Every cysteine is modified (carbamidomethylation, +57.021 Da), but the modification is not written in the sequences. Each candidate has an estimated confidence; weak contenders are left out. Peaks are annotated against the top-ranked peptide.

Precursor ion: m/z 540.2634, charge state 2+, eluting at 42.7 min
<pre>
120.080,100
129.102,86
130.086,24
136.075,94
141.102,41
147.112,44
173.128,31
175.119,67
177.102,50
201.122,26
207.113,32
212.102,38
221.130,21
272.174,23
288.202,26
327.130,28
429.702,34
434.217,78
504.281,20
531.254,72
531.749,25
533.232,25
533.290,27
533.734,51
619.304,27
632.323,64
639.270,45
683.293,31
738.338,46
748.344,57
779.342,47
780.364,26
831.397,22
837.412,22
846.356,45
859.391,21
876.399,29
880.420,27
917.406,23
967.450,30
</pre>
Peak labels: 136.075 imm Y | 175.119 y1 | 531.254 p-18(2+) | 531.749 p-17(2+) | 639.270 y5 | 738.338 y6 | 837.412 y7
Proposed sequence: QNVVDDYAR (good, 90%)
Mods: none
Formula: C45H70N14O17
Calculated mass: 1078.5043 Da
Precursor error: +7.3 ppm
Bonds covered: 4 of 8
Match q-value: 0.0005
Order taken from the database: Q1-N2, D5-A8

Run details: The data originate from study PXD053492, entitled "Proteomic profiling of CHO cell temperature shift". Sampled organism(s): Cricetulus griseus. Sample conditions: strain: CHO-K1 (monoclonal antibody producing); material: cells; medium: SFM-II; treatment: temperature shift to 31 °C. Proteins were subjected to digestion with trypsin. MS2 spectra: HCD, acquired on Orbitrap Eclipse.